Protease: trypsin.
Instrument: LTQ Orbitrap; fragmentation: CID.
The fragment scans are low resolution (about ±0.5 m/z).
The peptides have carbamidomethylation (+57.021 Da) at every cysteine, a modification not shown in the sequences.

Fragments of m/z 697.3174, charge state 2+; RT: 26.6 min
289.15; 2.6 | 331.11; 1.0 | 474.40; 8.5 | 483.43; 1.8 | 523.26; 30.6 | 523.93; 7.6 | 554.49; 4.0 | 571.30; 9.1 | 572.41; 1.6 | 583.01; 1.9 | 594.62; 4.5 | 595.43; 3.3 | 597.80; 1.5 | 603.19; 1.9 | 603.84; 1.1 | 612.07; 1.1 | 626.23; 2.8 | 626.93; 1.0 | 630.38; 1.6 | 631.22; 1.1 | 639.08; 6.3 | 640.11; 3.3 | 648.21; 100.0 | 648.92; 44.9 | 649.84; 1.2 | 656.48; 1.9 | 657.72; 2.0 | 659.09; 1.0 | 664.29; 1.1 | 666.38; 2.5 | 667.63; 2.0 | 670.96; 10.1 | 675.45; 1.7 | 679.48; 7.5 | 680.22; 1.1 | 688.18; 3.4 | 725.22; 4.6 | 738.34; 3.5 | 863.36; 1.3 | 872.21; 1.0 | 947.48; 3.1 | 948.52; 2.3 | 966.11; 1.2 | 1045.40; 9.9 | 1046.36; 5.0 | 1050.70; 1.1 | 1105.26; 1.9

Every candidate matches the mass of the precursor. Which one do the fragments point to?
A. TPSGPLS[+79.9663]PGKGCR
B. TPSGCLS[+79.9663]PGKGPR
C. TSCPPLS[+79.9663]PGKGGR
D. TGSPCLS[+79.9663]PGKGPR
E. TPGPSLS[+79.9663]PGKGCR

C
Count the b and y ions that match: 2 for A, 2 for B, 10 for C, 0 for D and 1 for E.

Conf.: 0.99
Annotated peaks:
289.15 → y3
474.40 → y5 or y10-H3PO4++
523.26 → y10++
571.30 → y6
572.41 → y6 iso1
648.21 → precursor-H3PO4++
725.22 → b7-H3PO4
738.34 → y7
947.48 → y10-H3PO4
1045.40 → y10
1046.36 → y10 iso1